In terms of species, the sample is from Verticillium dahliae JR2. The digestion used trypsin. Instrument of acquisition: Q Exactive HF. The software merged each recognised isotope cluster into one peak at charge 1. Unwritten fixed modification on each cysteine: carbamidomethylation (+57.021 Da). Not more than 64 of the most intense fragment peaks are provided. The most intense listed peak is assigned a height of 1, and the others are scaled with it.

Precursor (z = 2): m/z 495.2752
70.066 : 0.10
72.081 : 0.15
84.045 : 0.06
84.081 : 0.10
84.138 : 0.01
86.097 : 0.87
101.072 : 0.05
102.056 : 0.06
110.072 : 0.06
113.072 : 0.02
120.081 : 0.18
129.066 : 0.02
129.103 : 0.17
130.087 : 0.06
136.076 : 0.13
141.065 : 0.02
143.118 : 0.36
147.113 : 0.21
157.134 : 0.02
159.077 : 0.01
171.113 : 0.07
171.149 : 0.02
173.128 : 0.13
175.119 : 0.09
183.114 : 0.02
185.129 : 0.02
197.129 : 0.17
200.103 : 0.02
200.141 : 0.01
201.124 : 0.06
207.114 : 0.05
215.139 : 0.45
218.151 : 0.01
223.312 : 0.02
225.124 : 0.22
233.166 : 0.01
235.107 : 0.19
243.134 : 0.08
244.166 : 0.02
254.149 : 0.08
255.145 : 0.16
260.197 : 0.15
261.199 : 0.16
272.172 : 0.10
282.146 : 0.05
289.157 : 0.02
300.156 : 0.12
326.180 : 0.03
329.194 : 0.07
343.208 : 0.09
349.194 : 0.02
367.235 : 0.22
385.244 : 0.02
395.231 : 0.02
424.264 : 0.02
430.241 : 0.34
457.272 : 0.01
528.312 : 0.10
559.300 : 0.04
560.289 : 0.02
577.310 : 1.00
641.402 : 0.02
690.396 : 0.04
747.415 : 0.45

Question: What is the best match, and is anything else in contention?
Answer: ELGIFSAPR
Estimated probability: 99%

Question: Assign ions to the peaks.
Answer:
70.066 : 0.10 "P immonium"
72.081 : 0.15 "?"
84.045 : 0.06 "E-H2O immonium"
84.081 : 0.10 "?"
84.138 : 0.01 "?"
86.097 : 0.87 "L/I immonium"
101.072 : 0.05 "?"
102.056 : 0.06 "a1"
110.072 : 0.06 "?"
113.072 : 0.02 "?"
120.081 : 0.18 "F immonium"
129.066 : 0.02 "?"
129.103 : 0.17 "?"
130.087 : 0.06 "?"
136.076 : 0.13 "?"
141.065 : 0.02 "int(SA-H2O)"
143.118 : 0.36 "int(LG-CO)"
147.113 : 0.21 "?"
157.134 : 0.02 "?"
159.077 : 0.01 "int(SA)"
171.113 : 0.07 "int(LG)"
171.149 : 0.02 "?"
173.128 : 0.13 "?"
175.119 : 0.09 "y1"
183.114 : 0.02 "?"
185.129 : 0.02 "?"
197.129 : 0.17 "?"
200.103 : 0.02 "?"
200.141 : 0.01 "?"
201.124 : 0.06 "?"
207.114 : 0.05 "y4-NH3 2+"
215.139 : 0.45 "a2"
218.151 : 0.01 "?"
223.312 : 0.02 "?"
225.124 : 0.22 "b2-H2O"
233.166 : 0.01 "?"
235.107 : 0.19 "int(FS)"
243.134 : 0.08 "b2"
244.166 : 0.02 "?"
254.149 : 0.08 "?"
255.145 : 0.16 "y2-NH3"
260.197 : 0.15 "?"
261.199 : 0.16 "?"
272.172 : 0.10 "y2"
282.146 : 0.05 "b3-H2O"
289.157 : 0.02 "y5 2+"
300.156 : 0.12 "b3"
326.180 : 0.03 "y3-NH3"
329.194 : 0.07 "?"
343.208 : 0.09 "y3"
349.194 : 0.02 "?"
367.235 : 0.22 "?"
385.244 : 0.02 "?"
395.231 : 0.02 "b4-H2O"
424.264 : 0.02 "?"
430.241 : 0.34 "y4"
457.272 : 0.01 "?"
528.312 : 0.10 "?"
559.300 : 0.04 "y5-H2O"
560.289 : 0.02 "y5-NH3"
577.310 : 1.00 "y5"
641.402 : 0.02 "?"
690.396 : 0.04 "y6"
747.415 : 0.45 "y7"

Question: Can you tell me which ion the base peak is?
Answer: m/z 577.310 is labelled y5, which refers to the last 5 residues (FSAPR), charge 1+.

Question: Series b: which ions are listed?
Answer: b2 and b3.

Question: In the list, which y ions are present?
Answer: y1, y2, y3, y4, y5, y6 and y7.

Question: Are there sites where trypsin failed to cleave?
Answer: Zero.